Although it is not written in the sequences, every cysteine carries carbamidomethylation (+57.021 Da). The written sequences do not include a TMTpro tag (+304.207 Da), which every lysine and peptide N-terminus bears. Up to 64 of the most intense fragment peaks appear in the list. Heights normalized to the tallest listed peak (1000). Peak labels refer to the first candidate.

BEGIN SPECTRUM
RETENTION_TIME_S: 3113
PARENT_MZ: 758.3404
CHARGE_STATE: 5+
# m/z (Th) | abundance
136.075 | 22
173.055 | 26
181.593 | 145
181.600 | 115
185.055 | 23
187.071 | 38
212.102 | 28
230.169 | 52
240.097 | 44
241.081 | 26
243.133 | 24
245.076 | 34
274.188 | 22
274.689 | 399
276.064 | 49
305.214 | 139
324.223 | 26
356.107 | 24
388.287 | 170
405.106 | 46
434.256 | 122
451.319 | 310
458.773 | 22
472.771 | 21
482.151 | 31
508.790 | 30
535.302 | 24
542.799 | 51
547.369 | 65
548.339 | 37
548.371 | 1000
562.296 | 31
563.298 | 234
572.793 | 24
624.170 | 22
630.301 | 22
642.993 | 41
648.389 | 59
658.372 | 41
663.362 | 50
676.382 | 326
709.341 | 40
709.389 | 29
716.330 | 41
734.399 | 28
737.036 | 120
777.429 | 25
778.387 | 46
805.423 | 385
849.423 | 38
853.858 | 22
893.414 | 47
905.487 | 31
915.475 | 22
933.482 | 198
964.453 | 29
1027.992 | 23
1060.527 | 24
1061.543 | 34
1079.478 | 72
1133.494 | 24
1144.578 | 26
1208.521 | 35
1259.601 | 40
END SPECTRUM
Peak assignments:
  451.319 y1 +K
  548.371 y2 +P
  274.689 y2(2+)
  324.223 y3(2+) +V
  434.256 b1 +E
  563.298 b2 +E
  676.382 b3 +L
  805.423 b4 +E
  933.482 b5 +Q
  1061.543 b6 +Q
  658.372 b3-H2O
  915.475 b5-H2O
  1144.578 b7-H3PO4
  1259.601 b8-H3PO4
  535.302 a2
  648.389 a3
  777.429 a4
  905.487 a5
  173.055 int DG
  187.071 int GE
  243.133 int EL
  245.076 int DE
  276.064 int DC
  405.106 int CDE
  663.362 int DDK
  734.399 int KDGE
  778.387 int DDDK
  305.214 cleaved tag
Ranking:
- EELEQQT[Phospho]DGDCDEEDDDKDGEVPK (prob. 90%)
Molecular formula: C133[13C]21H243N32[15N]6O67PS
Mass error: -2.8 ppm
Backbone bonds with an ion: 9 of 23
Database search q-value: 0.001
Measured neutral mass: 3786.666 Da
Residues the ladder does not order: T7-E21

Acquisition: Taxonomy: Mus musculus. Digestion was done with trypsin. The fragmentation method was HCD.